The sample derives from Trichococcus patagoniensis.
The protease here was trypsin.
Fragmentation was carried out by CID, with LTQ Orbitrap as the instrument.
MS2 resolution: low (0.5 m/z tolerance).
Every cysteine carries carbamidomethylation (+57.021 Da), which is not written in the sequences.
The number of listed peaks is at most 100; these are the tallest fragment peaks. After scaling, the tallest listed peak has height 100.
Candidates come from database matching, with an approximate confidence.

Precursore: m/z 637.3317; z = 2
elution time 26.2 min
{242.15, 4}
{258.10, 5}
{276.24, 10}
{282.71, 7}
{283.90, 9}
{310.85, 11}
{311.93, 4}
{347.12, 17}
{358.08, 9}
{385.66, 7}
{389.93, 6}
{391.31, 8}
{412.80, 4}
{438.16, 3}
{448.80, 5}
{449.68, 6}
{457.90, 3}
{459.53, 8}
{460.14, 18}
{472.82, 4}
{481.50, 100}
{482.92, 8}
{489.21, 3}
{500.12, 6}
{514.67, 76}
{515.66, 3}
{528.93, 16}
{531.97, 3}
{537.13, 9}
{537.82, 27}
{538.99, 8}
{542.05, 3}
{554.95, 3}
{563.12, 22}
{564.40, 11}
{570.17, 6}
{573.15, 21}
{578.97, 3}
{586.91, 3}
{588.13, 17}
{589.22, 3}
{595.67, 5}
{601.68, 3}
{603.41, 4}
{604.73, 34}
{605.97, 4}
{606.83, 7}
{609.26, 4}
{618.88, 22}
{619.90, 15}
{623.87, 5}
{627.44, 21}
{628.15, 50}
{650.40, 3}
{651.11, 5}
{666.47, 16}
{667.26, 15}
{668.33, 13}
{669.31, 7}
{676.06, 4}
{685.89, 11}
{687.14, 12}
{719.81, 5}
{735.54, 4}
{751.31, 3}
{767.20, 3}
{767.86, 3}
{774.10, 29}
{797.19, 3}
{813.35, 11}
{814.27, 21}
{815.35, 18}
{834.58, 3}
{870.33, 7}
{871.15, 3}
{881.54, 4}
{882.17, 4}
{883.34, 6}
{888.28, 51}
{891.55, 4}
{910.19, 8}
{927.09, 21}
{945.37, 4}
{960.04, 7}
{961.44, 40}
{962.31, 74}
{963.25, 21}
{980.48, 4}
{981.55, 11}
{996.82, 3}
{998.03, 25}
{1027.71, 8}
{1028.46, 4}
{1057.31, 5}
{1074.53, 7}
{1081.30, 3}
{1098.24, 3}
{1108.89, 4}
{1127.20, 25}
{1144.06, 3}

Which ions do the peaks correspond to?
347.12 y3, 358.08 a4, 460.14 y4, 482.92 b5-NH3, 500.12 b5, 537.82 y9^2+, 573.15 y10^2+, 588.13 y5, 589.22 y5 isotope, 628.15 p-H2O^2+, 687.14 y6, 774.10 y7, 797.19 b8-NH3, 814.27 b8, 870.33 y8-H2O, 871.15 y8-H2O isotope, 888.28 y8, 910.19 b9-NH3, 927.09 b9, 1057.31 y9-NH3, 1127.20 b11

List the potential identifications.
GAAWNSVQIAEK, 99%

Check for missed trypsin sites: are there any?
No.

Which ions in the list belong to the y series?
y3, y4, y5, y6, y7, y8, y9 and y10.